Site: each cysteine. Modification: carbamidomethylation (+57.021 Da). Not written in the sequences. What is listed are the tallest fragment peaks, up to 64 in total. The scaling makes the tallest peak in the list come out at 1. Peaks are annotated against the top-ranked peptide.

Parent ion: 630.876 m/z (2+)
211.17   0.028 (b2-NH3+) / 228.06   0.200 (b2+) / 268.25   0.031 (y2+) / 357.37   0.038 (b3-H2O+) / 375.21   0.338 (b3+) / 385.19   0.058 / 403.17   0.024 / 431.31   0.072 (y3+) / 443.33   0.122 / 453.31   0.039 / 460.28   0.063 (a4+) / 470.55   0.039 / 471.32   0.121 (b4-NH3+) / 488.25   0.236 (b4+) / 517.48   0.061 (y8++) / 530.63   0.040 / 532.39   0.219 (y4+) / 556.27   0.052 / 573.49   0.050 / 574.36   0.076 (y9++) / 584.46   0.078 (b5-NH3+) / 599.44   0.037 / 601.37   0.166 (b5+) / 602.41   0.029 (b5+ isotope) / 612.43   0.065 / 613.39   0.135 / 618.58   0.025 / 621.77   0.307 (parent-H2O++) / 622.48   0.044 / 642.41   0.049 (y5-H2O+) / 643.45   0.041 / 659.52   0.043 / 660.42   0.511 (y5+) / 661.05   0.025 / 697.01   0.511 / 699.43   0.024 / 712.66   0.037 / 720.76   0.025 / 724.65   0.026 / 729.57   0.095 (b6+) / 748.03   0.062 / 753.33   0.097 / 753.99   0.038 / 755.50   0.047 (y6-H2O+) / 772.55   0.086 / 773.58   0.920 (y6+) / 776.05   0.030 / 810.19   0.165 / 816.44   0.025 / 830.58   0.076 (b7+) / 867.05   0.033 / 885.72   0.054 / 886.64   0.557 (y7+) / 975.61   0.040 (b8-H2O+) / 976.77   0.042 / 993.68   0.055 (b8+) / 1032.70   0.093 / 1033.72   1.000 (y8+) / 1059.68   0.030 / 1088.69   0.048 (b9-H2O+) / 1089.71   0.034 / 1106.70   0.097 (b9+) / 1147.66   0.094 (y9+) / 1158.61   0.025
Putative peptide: INFLLQTYLK(+8.01)
Confidence: almost certain, 99%
PTMs: a heavy SILAC label on K10
Matched intensity: 71%
Cleavages seen: 9 of 9
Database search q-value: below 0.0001
Protein: Uncharacterized protein (NWMN_0191, A0A0H3K6H8)
Position in protein: 121-130
Organism: Staphylococcus aureus
Observed mass: 1259.737 Da
Stretches of unproven order: none

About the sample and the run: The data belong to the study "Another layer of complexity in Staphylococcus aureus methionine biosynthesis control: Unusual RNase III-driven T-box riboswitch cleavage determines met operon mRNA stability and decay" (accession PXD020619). Taxon: Staphylococcus aureus subsp. aureus str. Newman. The enzyme used for digestion was trypsin. How were the ions fragmented? By CID. Fragments were measured at unit resolution, so match them within 0.5 m/z.